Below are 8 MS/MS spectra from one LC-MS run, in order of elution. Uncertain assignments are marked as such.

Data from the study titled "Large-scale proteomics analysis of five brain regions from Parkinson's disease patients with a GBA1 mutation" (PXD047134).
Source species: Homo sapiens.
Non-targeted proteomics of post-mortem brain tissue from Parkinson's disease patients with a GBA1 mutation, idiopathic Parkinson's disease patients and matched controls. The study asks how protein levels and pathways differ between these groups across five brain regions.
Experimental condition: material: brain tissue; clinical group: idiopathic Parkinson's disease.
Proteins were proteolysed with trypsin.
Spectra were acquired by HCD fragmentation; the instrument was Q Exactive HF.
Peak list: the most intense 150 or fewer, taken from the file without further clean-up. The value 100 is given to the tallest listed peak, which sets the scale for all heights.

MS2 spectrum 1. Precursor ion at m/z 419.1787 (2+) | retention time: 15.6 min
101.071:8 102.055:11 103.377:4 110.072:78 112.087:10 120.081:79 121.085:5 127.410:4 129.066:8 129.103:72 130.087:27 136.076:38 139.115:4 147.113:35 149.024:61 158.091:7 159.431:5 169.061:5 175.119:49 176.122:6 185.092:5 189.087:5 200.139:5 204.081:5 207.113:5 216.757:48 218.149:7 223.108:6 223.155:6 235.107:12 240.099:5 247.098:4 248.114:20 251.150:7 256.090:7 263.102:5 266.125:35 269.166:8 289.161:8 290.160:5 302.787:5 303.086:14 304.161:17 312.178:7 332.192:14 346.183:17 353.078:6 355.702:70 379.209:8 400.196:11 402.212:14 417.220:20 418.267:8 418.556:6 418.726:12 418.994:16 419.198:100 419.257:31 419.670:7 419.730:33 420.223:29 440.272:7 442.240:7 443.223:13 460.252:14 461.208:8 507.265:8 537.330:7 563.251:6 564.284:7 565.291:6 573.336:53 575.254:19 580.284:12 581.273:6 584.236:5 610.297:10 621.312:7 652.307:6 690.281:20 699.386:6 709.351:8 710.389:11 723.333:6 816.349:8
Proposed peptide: FDNN[+0.9840]GNR - 90%
Chemical formula: C33H48N12O14 | Monoisotopic mass: 836.3413 Da | Mass error: +1.9 ppm | Explained intensity: 17% | Backbone bonds with an ion: 6 of 6
Labelled peaks:
| m/z | ion |
|---|---|
| 112.087 | imm R-NH3 |
| 120.081 | imm F |
| 121.085 | imm F iso1 |
| 158.091 | y1-NH3+ |
| 175.119 | y1+ |
| 176.122 | y1+ iso1 |
| 235.107 | a2+ |
| 263.102 | b2+ |
| 289.161 | y2+ |
| 346.183 | y3+ |
| 461.208 | y4+ |
| 575.254 | y5+ |
| 690.281 | y6+ |

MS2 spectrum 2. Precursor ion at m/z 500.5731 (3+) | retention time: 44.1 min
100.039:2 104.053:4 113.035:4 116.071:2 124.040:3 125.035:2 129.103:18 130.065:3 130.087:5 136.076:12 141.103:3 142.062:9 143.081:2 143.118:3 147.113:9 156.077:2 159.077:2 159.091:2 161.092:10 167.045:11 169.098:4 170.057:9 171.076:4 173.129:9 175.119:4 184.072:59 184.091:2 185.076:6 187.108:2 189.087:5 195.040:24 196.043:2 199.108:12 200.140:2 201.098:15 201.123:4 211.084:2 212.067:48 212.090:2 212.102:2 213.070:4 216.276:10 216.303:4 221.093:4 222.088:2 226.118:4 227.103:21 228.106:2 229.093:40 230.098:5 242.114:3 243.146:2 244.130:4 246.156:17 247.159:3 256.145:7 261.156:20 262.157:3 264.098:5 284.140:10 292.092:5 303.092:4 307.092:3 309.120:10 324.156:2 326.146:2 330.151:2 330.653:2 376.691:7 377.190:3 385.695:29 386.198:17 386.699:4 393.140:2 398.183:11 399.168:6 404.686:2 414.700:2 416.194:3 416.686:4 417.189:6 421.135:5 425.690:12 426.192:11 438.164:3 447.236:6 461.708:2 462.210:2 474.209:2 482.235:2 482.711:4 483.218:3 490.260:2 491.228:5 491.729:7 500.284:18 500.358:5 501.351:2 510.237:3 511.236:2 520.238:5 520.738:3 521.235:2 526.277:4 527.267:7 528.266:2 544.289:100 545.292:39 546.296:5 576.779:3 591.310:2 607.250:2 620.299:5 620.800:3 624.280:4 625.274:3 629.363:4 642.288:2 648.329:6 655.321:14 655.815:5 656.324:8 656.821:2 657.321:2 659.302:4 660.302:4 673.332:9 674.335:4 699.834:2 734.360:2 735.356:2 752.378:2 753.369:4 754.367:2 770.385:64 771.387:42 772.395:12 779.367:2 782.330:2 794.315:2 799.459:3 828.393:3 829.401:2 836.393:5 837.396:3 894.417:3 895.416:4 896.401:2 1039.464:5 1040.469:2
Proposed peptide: TVM[+15.9949]LTRC[+57.0215]TMENK - 80%
Labelled peaks:
| m/z | ion |
|---|---|
| 104.053 | imm M |
| 129.103 | y1-H2O+ |
| 130.087 | y1-NH3+ |
| 147.113 | y1+ |
| 173.129 | a2+ |
| 201.123 | b2+ |
| 243.146 | y2-H2O+ |
| 244.130 | y2-NH3+ |
| 261.156 | y2+ |
| 262.157 | y2+ iso1 |
| 330.151 | b3-H2O+ |
| 520.238 | y8++ |
| 520.738 | y8++ iso1 |
| 521.235 | y8++ iso2 |
| 576.779 | y9++ |
| 699.834 | y11++ |
| 1039.464 | y8+ |
| 1040.469 | y8+ iso1 |

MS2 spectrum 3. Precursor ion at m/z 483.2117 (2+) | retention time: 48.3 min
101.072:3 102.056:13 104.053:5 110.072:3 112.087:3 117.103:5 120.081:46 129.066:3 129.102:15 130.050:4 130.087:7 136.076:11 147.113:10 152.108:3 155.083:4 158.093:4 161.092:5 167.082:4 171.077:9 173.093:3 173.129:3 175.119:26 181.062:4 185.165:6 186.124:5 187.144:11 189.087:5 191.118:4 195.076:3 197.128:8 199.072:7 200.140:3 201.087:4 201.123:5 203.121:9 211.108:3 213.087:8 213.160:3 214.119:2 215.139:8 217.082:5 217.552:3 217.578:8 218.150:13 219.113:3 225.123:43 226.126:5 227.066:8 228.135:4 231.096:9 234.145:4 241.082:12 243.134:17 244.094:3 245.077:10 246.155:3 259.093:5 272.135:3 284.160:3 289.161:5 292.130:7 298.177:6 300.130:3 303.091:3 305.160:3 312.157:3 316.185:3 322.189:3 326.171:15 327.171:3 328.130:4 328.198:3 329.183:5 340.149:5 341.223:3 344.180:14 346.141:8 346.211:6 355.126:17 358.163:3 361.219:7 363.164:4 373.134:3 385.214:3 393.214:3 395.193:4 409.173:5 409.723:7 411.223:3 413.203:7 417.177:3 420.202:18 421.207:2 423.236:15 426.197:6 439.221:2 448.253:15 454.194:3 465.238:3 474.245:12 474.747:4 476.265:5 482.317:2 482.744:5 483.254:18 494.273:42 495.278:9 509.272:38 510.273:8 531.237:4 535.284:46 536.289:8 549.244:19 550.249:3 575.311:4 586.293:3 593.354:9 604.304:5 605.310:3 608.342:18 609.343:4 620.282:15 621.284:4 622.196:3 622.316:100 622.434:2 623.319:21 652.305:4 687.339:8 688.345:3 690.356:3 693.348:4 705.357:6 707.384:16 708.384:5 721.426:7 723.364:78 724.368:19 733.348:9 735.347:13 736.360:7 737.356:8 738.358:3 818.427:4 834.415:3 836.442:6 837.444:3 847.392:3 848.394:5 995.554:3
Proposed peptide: ES[-18.0106]FAEMNR - 40% or E[-18.0106]SFAEMNR - 35%
These differ only in where the modification sits.
Labelled peaks, taking the likeliest candidate:
| m/z | ion |
|---|---|
| 102.056 | a1+ |
| 104.053 | imm M |
| 112.087 | imm R-NH3 |
| 120.081 | imm F |
| 158.093 | y1-NH3+ |
| 171.077 | a2+ |
| 175.119 | y1+ |
| 181.062 | b2-H2O+ |
| 199.072 | b2+ |
| 272.135 | y2-NH3+ |
| 289.161 | y2+ |
| 328.130 | b3-H2O+ |
| 346.141 | b3+ |
| 417.177 | b4+ |
| 420.202 | y3+ |
| 421.207 | y3+ iso1 |
| 531.237 | y4-H2O+ |
| 549.244 | y4+ |
| 550.249 | y4+ iso1 |
| 620.282 | y5+ |
| 621.284 | y5+ iso1 |

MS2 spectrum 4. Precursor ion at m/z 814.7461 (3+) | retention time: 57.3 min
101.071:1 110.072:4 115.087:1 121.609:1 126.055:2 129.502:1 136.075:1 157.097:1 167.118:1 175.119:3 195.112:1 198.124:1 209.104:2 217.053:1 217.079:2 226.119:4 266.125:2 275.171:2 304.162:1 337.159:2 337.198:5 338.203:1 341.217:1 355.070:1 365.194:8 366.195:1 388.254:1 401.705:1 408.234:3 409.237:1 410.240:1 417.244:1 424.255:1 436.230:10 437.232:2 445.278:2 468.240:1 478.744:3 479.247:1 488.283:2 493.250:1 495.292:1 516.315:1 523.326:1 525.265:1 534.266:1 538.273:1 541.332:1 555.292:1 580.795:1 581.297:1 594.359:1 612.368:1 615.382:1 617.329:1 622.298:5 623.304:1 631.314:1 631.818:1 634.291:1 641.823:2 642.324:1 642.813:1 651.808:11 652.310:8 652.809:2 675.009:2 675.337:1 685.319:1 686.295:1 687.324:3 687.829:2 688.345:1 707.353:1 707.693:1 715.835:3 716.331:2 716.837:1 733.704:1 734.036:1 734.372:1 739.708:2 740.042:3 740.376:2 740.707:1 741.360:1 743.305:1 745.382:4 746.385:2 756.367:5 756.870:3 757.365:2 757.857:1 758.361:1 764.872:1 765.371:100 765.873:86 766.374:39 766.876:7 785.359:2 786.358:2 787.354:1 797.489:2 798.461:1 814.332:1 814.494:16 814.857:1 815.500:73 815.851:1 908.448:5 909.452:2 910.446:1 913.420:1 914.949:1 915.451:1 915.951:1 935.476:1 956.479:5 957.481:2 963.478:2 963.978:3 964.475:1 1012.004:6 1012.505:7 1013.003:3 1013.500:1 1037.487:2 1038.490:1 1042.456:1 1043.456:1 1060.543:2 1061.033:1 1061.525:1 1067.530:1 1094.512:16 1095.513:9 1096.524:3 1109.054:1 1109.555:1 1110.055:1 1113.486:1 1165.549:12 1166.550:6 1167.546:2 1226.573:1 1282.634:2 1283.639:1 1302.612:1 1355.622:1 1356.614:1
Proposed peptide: GN[+0.9840]VKAAWGKVGGHAAEYGAEALER - 85% or PQPPPPPPGAHSPGATPGPGTATAER - 10%
Chemical formula: C107H164N32O34 | Monoisotopic mass: 2441.2088 Da | Mass error: +3.2 ppm | Explained intensity: 48% | Backbone bonds with an ion: 11 of 23
Labelled peaks, taking the likeliest candidate:
| m/z | ion |
|---|---|
| 110.072 | imm H |
| 136.075 | imm Y |
| 157.097 | internal VG |
| 175.119 | y1+ |
| 209.104 | internal HA |
| 266.125 | internal GHA |
| 304.162 | y2+ |
| 337.159 | internal GHAA |
| 417.244 | y3+ |
| 488.283 | y4+ |
| 525.265 | b6-NH3+ |
| 555.292 | b12-NH3++ |
| 617.329 | y5+ |
| 687.324 | y13++ |
| 687.829 | y13++ iso1 |
| 715.835 | y14++ |
| 716.331 | y14++ iso1 |
| 716.837 | y14++ iso2 |
| 745.382 | y7+ |
| 746.385 | y7+ iso1 |
| 756.367 | y15-H2O++ |
| 756.870 | y15-H2O++ iso1 |
| 757.365 | y15-H2O++ iso2 |
| 765.371 | y15++ |
| 765.873 | y15++ iso1 |
| 766.374 | y15++ iso2 |
| 766.876 | y15++ iso3 |
| 908.448 | y8+ |
| 909.452 | y8+ iso1 |
| 1037.487 | y9+ |
| 1038.490 | y9+ iso1 |
| 1355.622 | y13-H2O+ |
| 1356.614 | y13-H2O+ iso1 |

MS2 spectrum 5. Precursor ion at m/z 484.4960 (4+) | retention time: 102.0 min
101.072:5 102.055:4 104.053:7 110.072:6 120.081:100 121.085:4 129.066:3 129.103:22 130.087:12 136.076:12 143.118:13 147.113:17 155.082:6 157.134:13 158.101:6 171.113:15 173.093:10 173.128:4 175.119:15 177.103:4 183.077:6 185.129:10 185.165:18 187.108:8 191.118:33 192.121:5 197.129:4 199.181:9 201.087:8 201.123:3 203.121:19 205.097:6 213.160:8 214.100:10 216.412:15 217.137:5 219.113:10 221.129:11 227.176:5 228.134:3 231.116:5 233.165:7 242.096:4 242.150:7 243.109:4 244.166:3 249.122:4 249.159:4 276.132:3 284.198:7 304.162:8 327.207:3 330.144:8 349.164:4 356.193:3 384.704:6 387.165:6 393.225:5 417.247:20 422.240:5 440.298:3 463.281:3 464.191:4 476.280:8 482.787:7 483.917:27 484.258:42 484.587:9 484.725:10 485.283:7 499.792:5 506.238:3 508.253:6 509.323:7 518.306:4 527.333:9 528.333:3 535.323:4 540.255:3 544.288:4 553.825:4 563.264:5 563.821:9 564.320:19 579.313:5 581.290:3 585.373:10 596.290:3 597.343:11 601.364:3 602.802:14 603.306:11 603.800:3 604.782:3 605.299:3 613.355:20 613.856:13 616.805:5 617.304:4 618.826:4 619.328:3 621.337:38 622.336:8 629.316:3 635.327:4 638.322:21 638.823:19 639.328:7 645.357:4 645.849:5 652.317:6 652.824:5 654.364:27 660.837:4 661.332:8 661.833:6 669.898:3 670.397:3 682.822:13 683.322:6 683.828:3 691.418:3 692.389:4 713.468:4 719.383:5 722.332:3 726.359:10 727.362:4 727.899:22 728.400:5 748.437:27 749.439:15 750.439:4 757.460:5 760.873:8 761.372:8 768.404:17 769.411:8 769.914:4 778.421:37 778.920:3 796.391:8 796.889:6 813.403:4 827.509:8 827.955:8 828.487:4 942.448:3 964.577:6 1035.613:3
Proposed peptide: MVLAGVGVEHEHLVDCAR - 90%
Chemical formula: C82H135N25O25S2 | Monoisotopic mass: 1933.9502 Da | Mass error: +2.4 ppm | Explained intensity: 10% | Backbone bonds with an ion: 12 of 17
Labelled peaks:
| m/z | ion |
|---|---|
| 102.055 | imm E |
| 104.053 | imm M |
| 110.072 | imm H |
| 175.119 | y1+ |
| 203.121 | a2+ |
| 231.116 | b2+ |
| 349.164 | y3+ |
| 464.191 | y4+ |
| 540.255 | y9++ |
| 563.264 | y5+ |
| 604.782 | y10++ |
| 682.822 | y12++ |
| 683.322 | y12++ iso1 |
| 683.828 | y12++ iso2 |
| 760.873 | y14++ |
| 761.372 | y14++ iso1 |
| 796.391 | y15++ |
| 796.889 | y15++ iso1 |
| 813.403 | y7+ |
| 942.448 | y8+ |

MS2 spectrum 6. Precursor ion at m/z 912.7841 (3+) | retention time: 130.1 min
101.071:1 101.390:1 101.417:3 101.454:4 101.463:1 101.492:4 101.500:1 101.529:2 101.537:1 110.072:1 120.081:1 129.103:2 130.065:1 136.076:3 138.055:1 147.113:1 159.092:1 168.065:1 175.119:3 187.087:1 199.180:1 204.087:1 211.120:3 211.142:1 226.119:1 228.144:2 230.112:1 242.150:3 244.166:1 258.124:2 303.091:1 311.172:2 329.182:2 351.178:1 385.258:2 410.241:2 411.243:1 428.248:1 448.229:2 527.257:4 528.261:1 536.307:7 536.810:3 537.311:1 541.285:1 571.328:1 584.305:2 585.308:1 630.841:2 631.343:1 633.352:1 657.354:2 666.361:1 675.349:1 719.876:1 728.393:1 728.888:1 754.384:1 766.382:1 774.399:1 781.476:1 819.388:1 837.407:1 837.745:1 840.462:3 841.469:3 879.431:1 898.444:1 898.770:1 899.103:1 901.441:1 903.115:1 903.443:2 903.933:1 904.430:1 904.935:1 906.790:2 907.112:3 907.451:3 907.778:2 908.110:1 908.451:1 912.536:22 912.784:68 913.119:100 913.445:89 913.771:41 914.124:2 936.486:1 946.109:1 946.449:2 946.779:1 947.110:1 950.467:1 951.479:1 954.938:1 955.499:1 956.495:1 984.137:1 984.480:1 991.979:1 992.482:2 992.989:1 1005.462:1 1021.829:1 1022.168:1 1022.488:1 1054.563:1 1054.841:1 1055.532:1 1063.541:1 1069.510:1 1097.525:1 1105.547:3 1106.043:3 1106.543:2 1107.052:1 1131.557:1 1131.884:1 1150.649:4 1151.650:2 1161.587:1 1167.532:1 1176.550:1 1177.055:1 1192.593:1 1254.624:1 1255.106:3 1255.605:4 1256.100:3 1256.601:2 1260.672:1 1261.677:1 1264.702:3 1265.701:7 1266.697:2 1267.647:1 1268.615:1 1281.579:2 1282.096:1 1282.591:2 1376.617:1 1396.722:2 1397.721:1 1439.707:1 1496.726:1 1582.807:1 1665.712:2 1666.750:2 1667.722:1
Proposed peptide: ARPSDQVFCYNPATDSWSAVRPLR - 90%
Chemical formula: C120H182N36O36S | Monoisotopic mass: 2735.3238 Da | Mass error: +2.4 ppm | Explained intensity: 47% | Backbone bonds with an ion: 9 of 23
Labelled peaks:
| m/z | ion |
|---|---|
| 101.071 | imm Q |
| 120.081 | imm F |
| 136.076 | imm Y |
| 159.092 | imm W |
| 175.119 | y1+ |
| 211.120 | b2-NH3+ |
| 228.144 | b2+ |
| 385.258 | y3+ |
| 527.257 | b5+ |
| 528.261 | b5+ iso1 |
| 536.307 | y9++ |
| 536.810 | y9++ iso1 |
| 537.311 | y9++ iso2 |
| 719.876 | y13-NH3++ |
| 728.393 | y13++ |
| 728.888 | y13++ iso1 |
| 754.384 | b7+ |
| 781.476 | y7-NH3+ |
| 901.441 | b8+ |
| 906.790 | precursor-H2O+++ |
| 907.112 | precursor-NH3+++ |
| 907.451 | precursor-NH3+++ iso1 |
| 907.778 | precursor-NH3+++ iso2 |
| 908.110 | precursor-NH3+++ iso3 |
| 912.784 | precursor+++ |
| 913.119 | precursor+++ iso1 |
| 991.979 | y17++ |
| 992.482 | y17++ iso1 |
| 992.989 | y17++ iso2 |
| 1054.563 | y9-NH3+ |
| 1105.547 | y19++ |
| 1106.043 | y19++ iso1 |
| 1106.543 | y19++ iso2 |
| 1107.052 | y19++ iso3 |
| 1167.532 | b10+ |
| 1176.550 | b21++ |
| 1177.055 | b21++ iso1 |
| 1255.106 | y22++ |
| 1255.605 | y22++ iso1 |
| 1256.100 | y22++ iso2 |
| 1256.601 | y22++ iso3 |
| 1281.579 | b11+ |
| 1282.591 | b11+ iso1 |
| 1665.712 | b15+ |

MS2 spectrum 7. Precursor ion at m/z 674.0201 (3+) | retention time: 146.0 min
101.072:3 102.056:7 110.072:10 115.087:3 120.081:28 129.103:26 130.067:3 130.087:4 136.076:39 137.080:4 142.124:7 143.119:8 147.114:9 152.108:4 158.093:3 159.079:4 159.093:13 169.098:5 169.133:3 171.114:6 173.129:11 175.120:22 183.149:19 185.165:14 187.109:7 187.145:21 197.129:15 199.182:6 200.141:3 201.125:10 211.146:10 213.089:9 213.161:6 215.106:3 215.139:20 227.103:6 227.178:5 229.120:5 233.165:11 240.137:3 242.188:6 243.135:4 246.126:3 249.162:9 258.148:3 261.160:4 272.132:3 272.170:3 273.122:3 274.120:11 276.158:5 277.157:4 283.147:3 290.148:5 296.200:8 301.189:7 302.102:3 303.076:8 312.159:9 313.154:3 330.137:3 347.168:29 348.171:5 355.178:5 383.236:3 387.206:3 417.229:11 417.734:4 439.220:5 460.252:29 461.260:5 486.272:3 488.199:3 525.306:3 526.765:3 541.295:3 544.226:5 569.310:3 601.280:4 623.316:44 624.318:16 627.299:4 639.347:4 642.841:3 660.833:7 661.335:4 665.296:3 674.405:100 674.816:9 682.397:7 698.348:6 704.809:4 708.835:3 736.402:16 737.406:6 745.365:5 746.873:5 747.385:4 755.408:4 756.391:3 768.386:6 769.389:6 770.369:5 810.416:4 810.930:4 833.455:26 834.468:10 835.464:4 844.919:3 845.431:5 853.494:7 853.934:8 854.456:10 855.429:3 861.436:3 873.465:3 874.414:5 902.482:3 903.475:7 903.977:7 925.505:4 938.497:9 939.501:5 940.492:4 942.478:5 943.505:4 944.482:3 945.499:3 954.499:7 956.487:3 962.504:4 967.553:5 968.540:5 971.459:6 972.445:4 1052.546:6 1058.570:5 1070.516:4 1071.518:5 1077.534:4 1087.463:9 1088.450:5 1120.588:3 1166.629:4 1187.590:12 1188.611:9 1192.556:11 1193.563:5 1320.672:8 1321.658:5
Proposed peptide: LTVSWLKDDEPLYIGN[+0.9840]R - 99%
Chemical formula: C92H142N22O29 | Monoisotopic mass: 2019.0313 Da | Mass error: +3.5 ppm | Explained intensity: 50% | Backbone bonds with an ion: 14 of 16
Labelled peaks:
| m/z | ion |
|---|---|
| 102.056 | imm E |
| 136.076 | imm Y |
| 137.080 | imm Y iso1 |
| 143.119 | internal IG-CO |
| 158.093 | y1-NH3+ |
| 159.093 | imm W |
| 169.098 | internal VS-H2O |
| 171.114 | internal IG |
| 173.129 | internal TV-CO |
| 175.120 | y1+ |
| 183.149 | internal PL-CO |
| 187.109 | internal VS |
| 187.145 | a2+ |
| 197.129 | b2-H2O+ |
| 201.125 | internal TV |
| 211.146 | internal PL |
| 215.139 | b2+ |
| 227.103 | internal EP |
| 242.188 | internal LK |
| 246.126 | internal SW-CO |
| 249.162 | internal LY-CO |
| 273.122 | y2-NH3+ |
| 274.120 | internal SW |
| 277.157 | internal LY |
| 290.148 | y2+ |
| 296.200 | b3-H2O+ |
| 312.159 | y5++ |
| 330.137 | y3-NH3+ |
| 347.168 | y3+ |
| 348.171 | y3+ iso1 |
| 383.236 | b4-H2O+ |
| 387.206 | internal SWL |
| 417.229 | y7++ |
| 417.734 | y7++ iso1 |
| 460.252 | y4+ |
| 486.272 | internal VSWL |
| 488.199 | internal KDDE |
| 569.310 | b5-H2O+ |
| 623.316 | y5+ |
| 624.318 | y5+ iso1 |
| 642.841 | b11++ |
| 660.833 | y11++ |
| 661.335 | y11++ iso1 |
| 682.397 | b6-H2O+ |
| 736.402 | y6+ |
| 737.406 | y6+ iso1 |
| 810.416 | y13++ |
| 833.455 | y7+ |
| 844.919 | y14-H2O++ |
| 853.934 | y14++ |
| 903.475 | y15++ |
| 903.977 | y15++ iso1 |
| 925.505 | b8-H2O+ |
| 944.482 | y8-H2O+ |
| 962.504 | y8+ |
| 1058.570 | b9+ |
| 1077.534 | y9+ |
| 1187.590 | b10+ |
| 1192.556 | y10+ |
| 1193.563 | y10+ iso1 |
| 1320.672 | y11+ |

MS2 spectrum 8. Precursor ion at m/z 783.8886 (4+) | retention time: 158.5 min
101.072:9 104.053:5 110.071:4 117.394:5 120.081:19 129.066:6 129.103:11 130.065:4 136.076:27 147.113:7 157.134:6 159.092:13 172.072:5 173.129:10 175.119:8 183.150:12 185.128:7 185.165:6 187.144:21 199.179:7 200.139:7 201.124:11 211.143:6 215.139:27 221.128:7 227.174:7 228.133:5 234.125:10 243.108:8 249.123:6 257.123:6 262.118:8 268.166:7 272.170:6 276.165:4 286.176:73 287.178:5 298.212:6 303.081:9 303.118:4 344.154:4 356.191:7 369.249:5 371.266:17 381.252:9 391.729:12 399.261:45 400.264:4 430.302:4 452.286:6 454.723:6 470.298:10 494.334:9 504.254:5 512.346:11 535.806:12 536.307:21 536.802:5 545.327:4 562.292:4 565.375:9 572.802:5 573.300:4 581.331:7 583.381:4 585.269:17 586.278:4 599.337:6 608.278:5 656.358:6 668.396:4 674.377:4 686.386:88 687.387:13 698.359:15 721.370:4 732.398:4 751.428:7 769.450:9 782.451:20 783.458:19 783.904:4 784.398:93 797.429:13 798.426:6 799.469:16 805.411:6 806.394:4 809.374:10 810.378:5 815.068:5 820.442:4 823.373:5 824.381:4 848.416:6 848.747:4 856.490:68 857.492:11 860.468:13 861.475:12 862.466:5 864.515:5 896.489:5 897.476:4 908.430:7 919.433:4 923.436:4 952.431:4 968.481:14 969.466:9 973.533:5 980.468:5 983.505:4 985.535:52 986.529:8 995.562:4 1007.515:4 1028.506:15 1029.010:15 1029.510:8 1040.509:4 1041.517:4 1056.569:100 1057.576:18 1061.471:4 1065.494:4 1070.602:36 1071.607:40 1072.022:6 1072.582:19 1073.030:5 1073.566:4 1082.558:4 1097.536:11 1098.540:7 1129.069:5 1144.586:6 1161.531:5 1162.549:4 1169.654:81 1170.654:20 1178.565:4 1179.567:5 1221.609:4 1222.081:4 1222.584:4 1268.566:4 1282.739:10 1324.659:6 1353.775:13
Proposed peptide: VTNGAFTGEISPGMIKDCGATWVVLGHSER - 90%
Chemical formula: C136H214N38O43S2 | Monoisotopic mass: 3131.5168 Da | Mass error: +2.7 ppm | Explained intensity: 11% | Backbone bonds with an ion: 11 of 29
Labelled peaks:
| m/z | ion |
|---|---|
| 104.053 | imm M |
| 110.071 | imm H |
| 120.081 | imm F |
| 159.092 | imm W |
| 173.129 | a2+ |
| 175.119 | y1+ |
| 201.124 | b2+ |
| 585.269 | y5+ |
| 586.278 | y5+ iso1 |
| 698.359 | y6+ |
| 797.429 | y7+ |
| 798.426 | y7+ iso1 |
| 848.416 | y24+++ |
| 848.747 | y24+++ iso1 |
| 896.489 | y8+ |
| 1028.506 | y19++ |
| 1029.010 | y19++ iso1 |
| 1029.510 | y19++ iso2 |
| 1072.022 | y20++ |
| 1082.558 | y9+ |
| 1221.609 | y23++ |